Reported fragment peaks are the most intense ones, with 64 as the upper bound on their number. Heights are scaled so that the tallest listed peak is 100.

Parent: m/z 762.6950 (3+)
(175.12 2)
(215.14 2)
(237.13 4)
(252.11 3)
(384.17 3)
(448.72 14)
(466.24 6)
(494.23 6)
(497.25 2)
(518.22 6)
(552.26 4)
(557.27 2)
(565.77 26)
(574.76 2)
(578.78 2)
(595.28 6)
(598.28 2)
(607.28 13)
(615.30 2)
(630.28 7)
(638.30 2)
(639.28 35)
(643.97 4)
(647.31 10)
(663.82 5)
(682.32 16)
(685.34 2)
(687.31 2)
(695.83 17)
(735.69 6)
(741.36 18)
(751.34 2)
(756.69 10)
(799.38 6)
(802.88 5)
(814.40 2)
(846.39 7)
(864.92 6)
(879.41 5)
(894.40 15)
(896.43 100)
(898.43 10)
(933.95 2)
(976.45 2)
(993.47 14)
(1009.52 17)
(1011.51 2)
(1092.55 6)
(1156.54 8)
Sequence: LENHTSPDVHM[+15.9949]LPGGGAHGSTR [0.99]
Modified residues: oxidation on M11 | Molecular formula: C94H148N32O33S | Calculated mass: 2285.0607 Da | Matched intensity: 84% | Bond coverage: 11 of 21 | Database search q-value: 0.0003 | Protein: Potassium voltage-gated channel subfamily B member 1 (Kcnb1, Q03717) | Residues: 832-853 | Measured neutral mass: 2285.063 Da
Peak annotations:
  896.43 y10+
  639.28 b11++
  565.77 b10++
  741.36 parent-CH4SO+++
  695.83 b12++
  1009.52 y11+
  682.32 b6+
  894.40 b8+
  448.72 y10++
  993.47 b9+
  647.31 y13++
  756.69 parent-H2O+++
  1156.54 y12+
  630.28 b11-H2O++
  846.39 y17++
  466.24 a4+
  494.23 b4+
  595.28 b5+
  799.38 y9+
  1092.55 y12-CH4SO+
  802.88 y16++
  879.41 y10-NH3+
  237.13 int VH
  252.11 int NH
  384.17 int VHM[+15.9949]
  175.12 y1+
  215.14 a2+
  578.78 y12++
  638.30 y13-H2O++
  685.34 y7+
  687.31 b12-NH3++
  814.40 y17-CH4SO++
  976.45 b9-NH3+

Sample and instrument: The sample was prepared from Mus musculus. Conditions of this sample: material: brain. Proteolysis: trypsin. Spectra were acquired on Q Exactive.